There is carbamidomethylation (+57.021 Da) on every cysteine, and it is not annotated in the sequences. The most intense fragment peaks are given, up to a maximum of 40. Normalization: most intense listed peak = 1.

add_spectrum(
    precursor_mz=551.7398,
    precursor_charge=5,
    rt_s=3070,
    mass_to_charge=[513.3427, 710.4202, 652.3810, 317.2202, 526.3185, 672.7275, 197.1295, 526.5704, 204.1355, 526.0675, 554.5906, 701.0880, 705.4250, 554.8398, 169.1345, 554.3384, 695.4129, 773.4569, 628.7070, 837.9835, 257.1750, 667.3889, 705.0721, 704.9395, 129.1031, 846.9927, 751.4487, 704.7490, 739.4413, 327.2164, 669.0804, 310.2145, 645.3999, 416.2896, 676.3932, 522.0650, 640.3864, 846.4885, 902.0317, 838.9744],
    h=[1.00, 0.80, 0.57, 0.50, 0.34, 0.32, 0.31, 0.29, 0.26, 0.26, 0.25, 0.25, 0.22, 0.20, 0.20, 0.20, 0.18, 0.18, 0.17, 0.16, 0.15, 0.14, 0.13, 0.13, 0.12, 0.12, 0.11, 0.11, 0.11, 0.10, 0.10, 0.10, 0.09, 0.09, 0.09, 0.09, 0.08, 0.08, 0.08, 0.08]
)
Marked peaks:
mz,ion
129.10,y1-H2O
169.13,internal PV-CO
197.13,internal PV
204.14,y2
257.18,y5++
310.21,internal IPV
317.22,y3
327.22,b3
416.29,y4
513.34,y5
652.38,b6
672.73,b18+++
710.42,b19+++
751.45,b7
773.46,b14++
837.98,b15++
902.03,b16++
Suggested sequence: GLRPLDVAFLRAVHEKVNIIPVIGK (almost certain)
Bond coverage: 12 of 24 | From protein: Septin-1 (SEPTIN1, Q8WYJ6) | Species: Homo sapiens

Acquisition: This sample is of Homo sapiens origin. Digestion protease: trypsin. The experiment used HCD for fragmentation.